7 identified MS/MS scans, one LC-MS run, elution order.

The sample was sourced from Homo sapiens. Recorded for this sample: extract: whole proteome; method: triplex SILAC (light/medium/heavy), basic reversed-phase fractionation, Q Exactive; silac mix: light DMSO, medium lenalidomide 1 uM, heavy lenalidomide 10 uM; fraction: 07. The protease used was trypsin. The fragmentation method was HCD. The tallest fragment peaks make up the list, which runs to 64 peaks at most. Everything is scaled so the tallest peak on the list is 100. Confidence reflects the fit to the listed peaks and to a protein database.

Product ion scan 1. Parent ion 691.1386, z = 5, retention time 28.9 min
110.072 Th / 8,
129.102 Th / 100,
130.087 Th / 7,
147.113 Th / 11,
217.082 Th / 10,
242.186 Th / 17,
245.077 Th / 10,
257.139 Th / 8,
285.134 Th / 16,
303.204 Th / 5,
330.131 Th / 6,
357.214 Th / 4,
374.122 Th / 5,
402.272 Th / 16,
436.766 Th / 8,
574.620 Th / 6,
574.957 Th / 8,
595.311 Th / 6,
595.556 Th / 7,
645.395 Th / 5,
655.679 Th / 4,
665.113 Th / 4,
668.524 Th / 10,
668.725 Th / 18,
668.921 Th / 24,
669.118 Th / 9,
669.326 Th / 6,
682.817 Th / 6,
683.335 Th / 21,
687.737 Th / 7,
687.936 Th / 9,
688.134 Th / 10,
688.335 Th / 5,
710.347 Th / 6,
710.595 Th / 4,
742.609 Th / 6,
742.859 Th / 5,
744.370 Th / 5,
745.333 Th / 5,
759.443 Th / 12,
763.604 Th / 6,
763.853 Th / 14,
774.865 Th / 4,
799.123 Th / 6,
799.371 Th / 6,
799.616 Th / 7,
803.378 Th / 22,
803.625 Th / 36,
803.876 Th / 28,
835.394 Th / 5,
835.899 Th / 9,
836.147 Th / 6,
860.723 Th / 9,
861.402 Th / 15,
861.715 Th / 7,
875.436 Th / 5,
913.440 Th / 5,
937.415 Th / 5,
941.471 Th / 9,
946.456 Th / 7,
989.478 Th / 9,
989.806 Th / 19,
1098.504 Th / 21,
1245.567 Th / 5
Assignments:
147.113 y1+ +K
303.204 y3+ +GV
402.272 y4+ +V
645.395 y6+ +KD
759.443 y7+ +N
436.766 y8++ +I
744.370 y13++
574.620 y15+++ +PH
946.456 y25+++
989.478 y26+++ +E
668.524 y29^5 +KDE
242.186 b2+ +LK
357.214 b3+ +D
745.333 b13++
860.723 b22+++
129.102 y1-H2O+
130.087 y1-NH3+
687.737 prec-NH3^5
110.072 immonium H
574.957 y15+++ isotope
668.725 y29^5 isotope
668.921 y29^5 2nd isotope
669.118 y29^5 3rd isotope
687.936 prec-NH3^5 isotope
688.134 prec-NH3^5 2nd isotope
688.335 prec-NH3^5 3rd isotope
989.806 y26+++ isotope
Peptide call: LKDEETNEDSGRDLKPHEDQQDINKDVGVK (0.90)

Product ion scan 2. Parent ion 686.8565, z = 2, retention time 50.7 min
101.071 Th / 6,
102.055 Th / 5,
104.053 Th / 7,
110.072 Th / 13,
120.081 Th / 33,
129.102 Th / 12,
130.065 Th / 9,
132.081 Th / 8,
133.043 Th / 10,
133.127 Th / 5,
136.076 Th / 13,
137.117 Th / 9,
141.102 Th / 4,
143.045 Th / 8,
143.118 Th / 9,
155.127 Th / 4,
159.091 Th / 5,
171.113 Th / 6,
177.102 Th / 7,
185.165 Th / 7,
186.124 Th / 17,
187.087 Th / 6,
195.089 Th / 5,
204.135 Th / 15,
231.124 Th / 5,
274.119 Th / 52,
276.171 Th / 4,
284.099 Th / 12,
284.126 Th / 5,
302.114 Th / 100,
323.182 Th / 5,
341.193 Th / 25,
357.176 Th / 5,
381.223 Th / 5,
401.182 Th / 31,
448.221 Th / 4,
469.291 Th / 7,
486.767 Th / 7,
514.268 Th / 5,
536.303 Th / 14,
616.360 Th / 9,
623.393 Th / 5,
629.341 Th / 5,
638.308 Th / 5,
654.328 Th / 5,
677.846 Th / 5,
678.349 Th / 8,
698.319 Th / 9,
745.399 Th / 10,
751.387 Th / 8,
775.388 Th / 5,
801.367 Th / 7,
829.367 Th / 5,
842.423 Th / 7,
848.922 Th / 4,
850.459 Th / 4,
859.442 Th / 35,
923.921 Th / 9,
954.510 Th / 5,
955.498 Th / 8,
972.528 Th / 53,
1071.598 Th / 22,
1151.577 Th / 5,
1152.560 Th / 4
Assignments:
204.135 y2+ +GK
341.193 y3+ +H
469.291 y4+ +K
616.360 y5+ +F
745.399 y6+ +E
859.442 y7+ +N
972.528 y8+ +L
486.767 y8++
1071.598 y9+ +V
536.303 y9++
629.341 y10++ +W
302.114 b2+ +DW
401.182 b3+ +V
514.268 b4+ +L
129.102 y1-H2O+
186.124 y2-H2O+
323.182 y3-H2O+
842.423 y7-NH3+
954.510 y8-H2O+
955.498 y8-NH3+
274.119 a2+
677.846 prec-H2O++
195.089 internal-HG
276.171 internal-FK
357.176 internal-LNE
102.055 immonium E
110.072 immonium H
120.081 immonium F
159.091 immonium W
678.349 prec-H2O++ isotope
Peptide call: DWVLNEFKHGK (0.99)

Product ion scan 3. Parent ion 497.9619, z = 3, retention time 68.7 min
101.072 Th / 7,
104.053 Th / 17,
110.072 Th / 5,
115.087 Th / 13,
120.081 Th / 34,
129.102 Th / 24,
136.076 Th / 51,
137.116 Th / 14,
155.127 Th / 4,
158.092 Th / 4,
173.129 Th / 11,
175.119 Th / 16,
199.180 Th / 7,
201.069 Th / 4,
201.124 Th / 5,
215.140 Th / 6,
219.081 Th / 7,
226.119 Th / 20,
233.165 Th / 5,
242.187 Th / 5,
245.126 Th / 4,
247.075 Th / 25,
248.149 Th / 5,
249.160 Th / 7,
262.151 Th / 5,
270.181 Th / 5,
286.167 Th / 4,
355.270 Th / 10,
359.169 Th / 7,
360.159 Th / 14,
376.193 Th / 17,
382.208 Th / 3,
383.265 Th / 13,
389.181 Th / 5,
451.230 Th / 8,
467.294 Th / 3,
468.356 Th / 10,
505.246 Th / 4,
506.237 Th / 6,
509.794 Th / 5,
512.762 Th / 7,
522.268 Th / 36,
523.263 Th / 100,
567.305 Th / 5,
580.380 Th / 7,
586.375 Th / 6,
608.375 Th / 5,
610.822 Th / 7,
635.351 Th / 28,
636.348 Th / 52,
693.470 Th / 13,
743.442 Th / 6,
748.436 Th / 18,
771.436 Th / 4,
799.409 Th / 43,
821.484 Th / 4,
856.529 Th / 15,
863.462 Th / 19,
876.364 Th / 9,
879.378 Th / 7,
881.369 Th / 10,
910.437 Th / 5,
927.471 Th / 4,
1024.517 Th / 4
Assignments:
175.119 y1+ +R
262.151 y2+ +S
376.193 y3+ +N
523.263 y4+ +F
636.348 y5+ +I
799.409 y6+ +Y
927.471 y7+ +Q
1024.517 y8+ +P
512.762 y8++
242.187 b2+ +IK
355.270 b3+ +I
468.356 b4+ +L
693.470 b6+ +PQ
856.529 b7+ +Y
158.092 y1-NH3+
245.126 y2-NH3+
359.169 y3-NH3+
505.246 y4-H2O+
506.237 y4-NH3+
910.437 y7-NH3+
226.119 internal-PQ
389.181 internal-PQY
101.072 immonium Q
120.081 immonium F
136.076 immonium Y
Peptide call: IKILPQYIFNSR (0.99)

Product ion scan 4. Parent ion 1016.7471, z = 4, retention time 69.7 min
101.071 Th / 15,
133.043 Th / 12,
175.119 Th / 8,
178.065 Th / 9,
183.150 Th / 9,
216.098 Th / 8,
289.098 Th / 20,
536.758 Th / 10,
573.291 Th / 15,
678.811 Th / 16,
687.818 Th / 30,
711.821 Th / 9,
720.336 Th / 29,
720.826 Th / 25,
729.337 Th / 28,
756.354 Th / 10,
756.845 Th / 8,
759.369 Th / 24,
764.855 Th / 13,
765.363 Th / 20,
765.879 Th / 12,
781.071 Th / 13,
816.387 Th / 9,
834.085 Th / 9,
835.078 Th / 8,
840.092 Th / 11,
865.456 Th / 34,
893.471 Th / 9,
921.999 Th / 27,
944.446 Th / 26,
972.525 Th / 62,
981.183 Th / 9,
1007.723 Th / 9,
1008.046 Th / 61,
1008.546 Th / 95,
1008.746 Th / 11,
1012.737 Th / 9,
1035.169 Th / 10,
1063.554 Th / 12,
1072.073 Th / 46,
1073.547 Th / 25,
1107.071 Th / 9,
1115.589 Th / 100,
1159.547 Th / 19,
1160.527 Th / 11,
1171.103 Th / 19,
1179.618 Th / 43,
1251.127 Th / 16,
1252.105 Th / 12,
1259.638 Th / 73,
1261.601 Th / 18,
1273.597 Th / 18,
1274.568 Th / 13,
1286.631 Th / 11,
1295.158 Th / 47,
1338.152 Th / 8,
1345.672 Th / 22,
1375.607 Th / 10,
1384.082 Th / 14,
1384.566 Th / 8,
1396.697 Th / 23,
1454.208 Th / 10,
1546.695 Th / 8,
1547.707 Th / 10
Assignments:
175.119 y1+ +R
865.456 y14++
921.999 y15++ +L
972.525 y16++ +T
1008.046 y17++ +A
1072.073 y18++ +Q
1115.589 y19++ +S
1179.618 y20++ +Q
1259.638 y21++ +C[Carbamidomethyl]
840.092 y21+++
1295.158 y22++ +A
1345.672 y23++ +T
573.291 b6+
759.369 b7+ +W
816.387 b8+ +G
944.446 b9+ +Q
1159.547 b11+ +QS
1273.597 b12+ +N
1546.695 b15+ +TTA
1063.554 y18-NH3++
1107.071 y19-NH3++
1171.103 y20-NH3++
1251.127 y21-NH3++
1286.631 y22-NH3++
183.150 a2+
216.098 internal-QS
289.098 internal-C[Carbamidomethyl]Q
101.071 immonium Q
133.043 immonium C(cam)
1008.546 y17++ isotope
1547.707 b15+ isotope
Peptide call: LPSSSTWGQQSNTTAC[Carbamidomethyl]QSQATLSLAEIQKLEEERER (0.85)

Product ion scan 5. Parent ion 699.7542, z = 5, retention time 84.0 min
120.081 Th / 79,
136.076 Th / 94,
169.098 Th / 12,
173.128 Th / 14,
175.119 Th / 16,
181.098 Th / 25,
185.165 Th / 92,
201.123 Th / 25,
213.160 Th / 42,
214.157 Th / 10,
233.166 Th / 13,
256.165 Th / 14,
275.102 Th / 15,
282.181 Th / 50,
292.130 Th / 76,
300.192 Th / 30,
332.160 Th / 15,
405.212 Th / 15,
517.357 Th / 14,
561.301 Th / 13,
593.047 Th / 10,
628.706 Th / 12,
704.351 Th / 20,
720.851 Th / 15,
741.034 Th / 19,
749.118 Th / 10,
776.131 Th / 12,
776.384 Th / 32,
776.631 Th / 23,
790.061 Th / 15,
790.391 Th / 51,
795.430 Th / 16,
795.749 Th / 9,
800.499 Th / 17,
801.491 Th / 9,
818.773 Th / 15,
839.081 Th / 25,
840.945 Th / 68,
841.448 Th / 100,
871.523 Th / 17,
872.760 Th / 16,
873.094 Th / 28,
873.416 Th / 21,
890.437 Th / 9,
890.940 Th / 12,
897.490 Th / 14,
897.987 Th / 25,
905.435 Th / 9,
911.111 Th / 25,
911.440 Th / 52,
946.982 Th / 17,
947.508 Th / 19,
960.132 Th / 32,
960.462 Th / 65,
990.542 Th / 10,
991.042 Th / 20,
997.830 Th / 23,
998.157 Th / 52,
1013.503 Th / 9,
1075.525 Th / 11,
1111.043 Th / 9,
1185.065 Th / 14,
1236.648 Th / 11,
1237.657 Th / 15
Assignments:
175.119 y1+ +R
704.351 y11++
890.437 y14++ +EKD
946.982 y15++ +I
1075.525 y17++ +EQ
1111.043 y18++ +A
741.034 y18+++
790.061 y19+++ +F
839.081 y20+++ +F
872.760 y21+++ +T
960.132 y23+++ +FD
997.830 y24+++ +I
213.160 b2+ +LV
911.111 b22+++
185.165 a2+
405.212 internal-YQI
120.081 immonium F
136.076 immonium Y
873.094 y21+++ isotope
890.940 y14++ isotope
911.440 b22+++ isotope
960.462 y23+++ isotope
998.157 y24+++ isotope
Peptide call: LVYQIFDTFFAEQIEKDDREDKENAFKR (0.90)

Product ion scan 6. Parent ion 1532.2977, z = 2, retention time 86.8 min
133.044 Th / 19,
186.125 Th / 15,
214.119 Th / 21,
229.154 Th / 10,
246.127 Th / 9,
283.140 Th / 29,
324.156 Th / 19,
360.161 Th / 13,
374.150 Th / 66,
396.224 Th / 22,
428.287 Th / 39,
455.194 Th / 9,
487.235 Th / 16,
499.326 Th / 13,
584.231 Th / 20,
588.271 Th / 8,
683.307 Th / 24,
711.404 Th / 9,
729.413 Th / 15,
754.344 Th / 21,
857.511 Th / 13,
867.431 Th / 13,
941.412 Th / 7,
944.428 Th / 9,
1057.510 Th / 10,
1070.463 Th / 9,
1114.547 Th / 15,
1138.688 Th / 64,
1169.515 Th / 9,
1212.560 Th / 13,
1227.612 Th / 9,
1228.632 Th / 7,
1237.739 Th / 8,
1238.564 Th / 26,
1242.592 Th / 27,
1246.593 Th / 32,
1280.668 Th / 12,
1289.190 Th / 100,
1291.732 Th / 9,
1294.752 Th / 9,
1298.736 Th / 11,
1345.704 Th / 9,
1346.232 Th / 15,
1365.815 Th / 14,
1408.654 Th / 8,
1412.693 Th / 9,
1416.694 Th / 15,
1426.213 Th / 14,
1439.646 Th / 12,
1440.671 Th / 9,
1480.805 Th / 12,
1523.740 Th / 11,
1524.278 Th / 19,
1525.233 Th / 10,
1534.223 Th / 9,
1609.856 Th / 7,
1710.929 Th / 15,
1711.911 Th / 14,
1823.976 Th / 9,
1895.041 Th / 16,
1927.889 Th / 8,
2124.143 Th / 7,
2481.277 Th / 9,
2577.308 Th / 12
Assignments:
428.287 y4+
499.326 y5+ +A
729.413 y7+ +TE
857.511 y8+ +K
1138.688 y11+ +PAL
1237.739 y12+ +V
1365.815 y13+ +Q
1609.856 y15+ +ED
1710.929 y16+ +T
1823.976 y17+ +L
1895.041 y18+ +A
2577.308 y24+
1289.190 y24++
1345.704 y25++ +L
214.119 b2+ +NV
374.150 b3+ +C[Carbamidomethyl]
487.235 b4+ +L
941.412 b8+
1070.463 b9+ +E
1169.515 b10+ +V
711.404 y7-H2O+
1280.668 y24-NH3++
186.125 a2+
324.156 internal-PPE
360.161 internal-MEV
396.224 internal-QVPA
455.194 internal-PPEM
683.307 internal-PPEMEV
133.044 immonium C(cam)
Peptide call: NVC[Carbamidomethyl]LPPEMEVALTEDQVPALKTEAPLAK (0.99)

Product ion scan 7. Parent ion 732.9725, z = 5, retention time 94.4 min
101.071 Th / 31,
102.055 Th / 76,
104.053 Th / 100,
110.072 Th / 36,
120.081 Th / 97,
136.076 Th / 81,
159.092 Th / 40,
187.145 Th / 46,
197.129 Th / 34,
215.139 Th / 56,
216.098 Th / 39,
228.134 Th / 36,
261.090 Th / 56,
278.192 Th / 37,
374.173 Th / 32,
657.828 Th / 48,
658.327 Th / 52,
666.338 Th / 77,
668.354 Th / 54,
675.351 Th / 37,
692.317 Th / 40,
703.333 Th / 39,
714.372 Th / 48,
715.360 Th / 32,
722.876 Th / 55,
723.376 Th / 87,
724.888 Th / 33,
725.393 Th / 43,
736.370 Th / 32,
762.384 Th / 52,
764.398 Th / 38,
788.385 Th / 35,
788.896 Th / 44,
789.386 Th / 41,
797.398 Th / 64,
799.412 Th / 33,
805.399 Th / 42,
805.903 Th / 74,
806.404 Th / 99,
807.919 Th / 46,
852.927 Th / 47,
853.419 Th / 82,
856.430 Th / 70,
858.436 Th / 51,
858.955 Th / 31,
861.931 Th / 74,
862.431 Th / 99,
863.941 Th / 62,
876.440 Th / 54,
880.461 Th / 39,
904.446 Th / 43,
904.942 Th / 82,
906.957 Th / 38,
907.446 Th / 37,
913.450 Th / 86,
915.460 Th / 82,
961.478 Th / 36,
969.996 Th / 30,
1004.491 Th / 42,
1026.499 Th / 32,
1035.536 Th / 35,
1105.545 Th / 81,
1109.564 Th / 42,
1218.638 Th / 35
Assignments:
692.317 y5+
805.399 y6+ +L
876.440 y7+ +A
1004.491 y8+ +Q
1105.545 y9+ +T
1218.638 y10+ +L
762.384 y13++ +GTF
805.903 y14++ +S
856.430 y15++ +T
913.450 y16++ +N
969.996 y17++ +I
675.351 b12++
797.398 b14++ +LM
861.931 b15++ +E
788.385 y6-NH3+
904.446 y16-H2O++
904.942 y16-NH3++
961.478 y17-NH3++
666.338 b12-H2O++
722.876 b13-H2O++
723.376 b13-NH3++
788.896 b14-NH3++
852.927 b15-H2O++
853.419 b15-NH3++
101.071 a1+
187.145 internal-LT-CO
197.129 internal-LT-H2O
215.139 internal-LT
216.098 internal-NT
228.134 internal-NL
261.090 internal-ME
374.173 internal-LME
102.055 immonium E
104.053 immonium M
110.072 immonium H
120.081 immonium F
136.076 immonium Y
806.404 y14++ isotope
862.431 b15++ isotope
Peptide call: QQEAHAKLDNLTLMEINTSGTFLTQALNHMYK (0.90)